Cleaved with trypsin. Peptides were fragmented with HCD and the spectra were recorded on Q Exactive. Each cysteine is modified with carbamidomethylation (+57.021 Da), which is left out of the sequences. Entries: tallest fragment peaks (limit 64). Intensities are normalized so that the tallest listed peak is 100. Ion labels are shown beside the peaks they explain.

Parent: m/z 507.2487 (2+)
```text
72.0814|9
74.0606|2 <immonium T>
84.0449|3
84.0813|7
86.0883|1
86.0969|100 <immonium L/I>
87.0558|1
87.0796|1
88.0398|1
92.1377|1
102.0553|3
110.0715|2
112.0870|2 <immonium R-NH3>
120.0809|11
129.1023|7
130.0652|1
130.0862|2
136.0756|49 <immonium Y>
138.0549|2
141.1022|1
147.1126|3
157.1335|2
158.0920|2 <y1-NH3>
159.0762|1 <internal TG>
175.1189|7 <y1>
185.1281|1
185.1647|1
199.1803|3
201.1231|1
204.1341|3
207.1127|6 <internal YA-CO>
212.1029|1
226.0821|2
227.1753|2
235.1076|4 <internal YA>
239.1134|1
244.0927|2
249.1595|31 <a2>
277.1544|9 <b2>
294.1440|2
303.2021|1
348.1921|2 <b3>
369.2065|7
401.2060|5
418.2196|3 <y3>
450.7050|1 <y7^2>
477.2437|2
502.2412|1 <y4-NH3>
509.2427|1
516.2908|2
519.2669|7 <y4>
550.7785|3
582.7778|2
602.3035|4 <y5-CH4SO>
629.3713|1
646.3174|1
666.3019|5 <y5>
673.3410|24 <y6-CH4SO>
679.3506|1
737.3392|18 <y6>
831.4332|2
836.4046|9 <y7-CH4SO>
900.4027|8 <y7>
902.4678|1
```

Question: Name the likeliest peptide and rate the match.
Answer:
#1 IYAM(ox)TGWR (99%)

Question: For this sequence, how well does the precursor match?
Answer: The error is +2.8 ppm, given a calculated m/z of 507.2473.